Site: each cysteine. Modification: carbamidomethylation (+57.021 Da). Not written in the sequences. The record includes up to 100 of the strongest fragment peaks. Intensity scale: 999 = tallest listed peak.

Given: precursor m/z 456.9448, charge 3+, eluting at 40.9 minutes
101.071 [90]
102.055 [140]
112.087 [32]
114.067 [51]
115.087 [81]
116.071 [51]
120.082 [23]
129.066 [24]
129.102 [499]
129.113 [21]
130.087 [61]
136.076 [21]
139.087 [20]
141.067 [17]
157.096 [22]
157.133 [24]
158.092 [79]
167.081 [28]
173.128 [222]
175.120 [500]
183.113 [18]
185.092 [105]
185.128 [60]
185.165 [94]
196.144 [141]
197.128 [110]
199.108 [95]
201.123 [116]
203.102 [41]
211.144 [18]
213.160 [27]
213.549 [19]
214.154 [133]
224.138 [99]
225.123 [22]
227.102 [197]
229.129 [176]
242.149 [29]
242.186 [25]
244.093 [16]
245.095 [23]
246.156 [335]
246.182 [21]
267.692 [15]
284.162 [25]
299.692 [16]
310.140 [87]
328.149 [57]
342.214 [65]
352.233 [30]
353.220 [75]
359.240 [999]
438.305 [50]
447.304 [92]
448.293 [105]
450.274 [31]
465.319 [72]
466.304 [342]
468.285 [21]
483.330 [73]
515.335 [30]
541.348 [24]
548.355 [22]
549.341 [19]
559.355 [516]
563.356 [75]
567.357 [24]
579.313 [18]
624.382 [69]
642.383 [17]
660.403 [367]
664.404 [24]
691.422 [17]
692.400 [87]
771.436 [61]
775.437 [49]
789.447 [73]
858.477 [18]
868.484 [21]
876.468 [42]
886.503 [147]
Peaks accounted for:
175.120  y1
246.156  y2
359.240  y3
559.355  y5
660.403  y6
789.447  y7
886.503  y8
242.149  b2
483.330  b4
158.092  y1-NH3
229.129  y2-NH3
342.214  y3-NH3
541.348  y5-H2O
771.436  y7-H2O
868.484  y8-H2O
224.138  b2-H2O
225.123  b2-NH3
352.233  b3-H2O
353.220  b3-NH3
465.319  b4-H2O
466.304  b4-NH3
563.356  b5-NH3
692.400  b6-NH3
101.071  a1
214.154  a2
157.133  internal IA-CO
173.128  internal TV-CO
183.113  internal TV-H2O
185.092  internal TT-H2O
185.128  internal IA
185.165  internal VI-CO
199.108  internal PE-CO
201.123  internal TV
203.102  internal TT
211.144  internal LP
213.160  internal VI
227.102  internal PE
242.186  internal LK
310.140  internal PET-H2O
328.149  internal PET
468.285  internal KLPE
102.055  Imm-E
112.087  Imm-R-NH3
129.113  Imm-R
Suggested sequence: QLKLPETTVIAR
Posterior probability: 99%
Modified residues: none
Elemental formula: C61H109N17O18
Calculated mass: 1367.8136 Da
Bond coverage: 8 of 11
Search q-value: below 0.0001
Order not fixed by the main ion series: Q1-L2, K3-L4, T8-V9

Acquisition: This one is from Microbacterium sp. Proteins were separated by SDS-PAGE, gel bands were excised and digested with trypsin, and peptides were analysed by nanoLC-MS/MS with a 180-min gradient on a Q Exactive HF. Experimental condition: strain: HG3. Enzyme: trypsin. The instrument was Q Exactive HF.